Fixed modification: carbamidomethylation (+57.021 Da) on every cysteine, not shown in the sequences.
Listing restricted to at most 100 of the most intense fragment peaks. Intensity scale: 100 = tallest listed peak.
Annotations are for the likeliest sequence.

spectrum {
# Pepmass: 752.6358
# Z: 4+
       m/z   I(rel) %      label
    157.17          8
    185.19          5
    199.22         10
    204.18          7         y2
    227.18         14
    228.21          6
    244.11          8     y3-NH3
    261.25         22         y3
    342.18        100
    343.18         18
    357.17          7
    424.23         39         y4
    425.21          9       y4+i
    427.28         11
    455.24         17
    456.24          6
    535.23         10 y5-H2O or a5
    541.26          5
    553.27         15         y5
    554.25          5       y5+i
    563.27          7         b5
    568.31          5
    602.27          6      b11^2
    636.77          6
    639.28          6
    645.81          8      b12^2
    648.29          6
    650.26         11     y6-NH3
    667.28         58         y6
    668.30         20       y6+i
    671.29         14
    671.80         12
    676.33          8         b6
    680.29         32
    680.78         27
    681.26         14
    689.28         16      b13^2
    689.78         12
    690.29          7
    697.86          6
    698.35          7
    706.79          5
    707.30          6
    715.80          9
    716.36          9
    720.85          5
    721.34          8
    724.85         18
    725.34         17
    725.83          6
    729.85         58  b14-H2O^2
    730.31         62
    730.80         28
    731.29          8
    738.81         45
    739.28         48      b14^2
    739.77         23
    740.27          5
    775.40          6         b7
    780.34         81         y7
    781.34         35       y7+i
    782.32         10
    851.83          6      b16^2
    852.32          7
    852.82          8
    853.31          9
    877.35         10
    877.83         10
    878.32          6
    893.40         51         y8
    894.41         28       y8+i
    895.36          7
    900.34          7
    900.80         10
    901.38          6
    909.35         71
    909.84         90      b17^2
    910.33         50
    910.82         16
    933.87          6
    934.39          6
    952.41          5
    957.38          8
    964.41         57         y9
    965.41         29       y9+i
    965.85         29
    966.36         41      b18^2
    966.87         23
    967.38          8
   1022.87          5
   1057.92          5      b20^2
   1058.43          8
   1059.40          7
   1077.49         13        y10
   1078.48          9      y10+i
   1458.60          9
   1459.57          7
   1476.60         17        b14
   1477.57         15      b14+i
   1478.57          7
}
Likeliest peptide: LPNTHLVM[Oxidation]HGSSSVPEDLLAIINEYGGK, 99%
Elemental formula: C132H211N35O43S; Precursor mass error: +0.7 ppm; Share of listed intensity explained: 46%; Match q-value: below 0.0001; Species: Trichodesmium erythraeum; Measured neutral mass: 3006.514 Da

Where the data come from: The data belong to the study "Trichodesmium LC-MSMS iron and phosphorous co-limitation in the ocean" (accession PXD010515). Sample from Trichodesmium erythraeum IMS101. Sample details: strain: IMS101. The digestion used trypsin. The measurements were made on Orbitrap Fusion. Fragment tolerance: 0.5 m/z.